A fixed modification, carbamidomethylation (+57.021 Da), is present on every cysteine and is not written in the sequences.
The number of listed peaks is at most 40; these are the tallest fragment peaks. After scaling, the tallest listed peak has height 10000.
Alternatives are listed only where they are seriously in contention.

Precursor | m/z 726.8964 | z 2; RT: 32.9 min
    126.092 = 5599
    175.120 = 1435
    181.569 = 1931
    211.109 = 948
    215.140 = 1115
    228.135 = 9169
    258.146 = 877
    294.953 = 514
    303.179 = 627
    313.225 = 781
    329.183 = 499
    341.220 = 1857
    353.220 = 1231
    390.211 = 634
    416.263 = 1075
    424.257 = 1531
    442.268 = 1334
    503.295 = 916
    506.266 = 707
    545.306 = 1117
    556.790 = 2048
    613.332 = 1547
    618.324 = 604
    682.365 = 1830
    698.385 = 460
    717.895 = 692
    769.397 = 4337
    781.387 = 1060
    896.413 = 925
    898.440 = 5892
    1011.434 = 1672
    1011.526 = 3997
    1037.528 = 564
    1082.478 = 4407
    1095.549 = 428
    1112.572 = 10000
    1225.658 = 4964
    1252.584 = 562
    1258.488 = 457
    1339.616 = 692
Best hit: GK(ac)ITLESHEIQR
Conf.: 98%
Runners-up: none in contention
Formula: C62H105N19O21
Calculated mass: 1451.7732 Da
Explained intensity: 79%
Cleavages seen: 11 of 11
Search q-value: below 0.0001
Protein match: Myo-inositol transporter 1 (ITR1, P30605)
Position in protein: 40-51
Annotated peaks:
- y1+, 175.120
- y2+, 303.179
- y3+, 416.263
- y4+, 545.306
- y5+, 682.365
- y6+, 769.397
- y7+, 898.440
- y8+, 1011.526
- y8++, 506.266
- y9+, 1112.572
- y9++, 556.790
- y10+, 1225.658
- y10++, 613.332
- y11++, 698.385
- b2+, 228.135
- b3+, 341.220
- b4+, 442.268
- b9+, 1037.528
- y9-NH3+, 1095.549
- b2-NH3+, 211.109
- b4-H2O+, 424.257
- a3+, 313.225
- p-H2O++, 717.895
- int. IT, 215.140
- immonium K(ac)-NH3, 126.092

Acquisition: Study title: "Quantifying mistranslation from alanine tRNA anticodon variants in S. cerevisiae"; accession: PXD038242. Origin (species): Saccharomyces cerevisiae. Experimental condition: material: cells; medium: medium lacking leucine and uracil. Peptides were produced with trypsin as the protease. Spectra were acquired by HCD fragmentation; the instrument was Orbitrap Eclipse.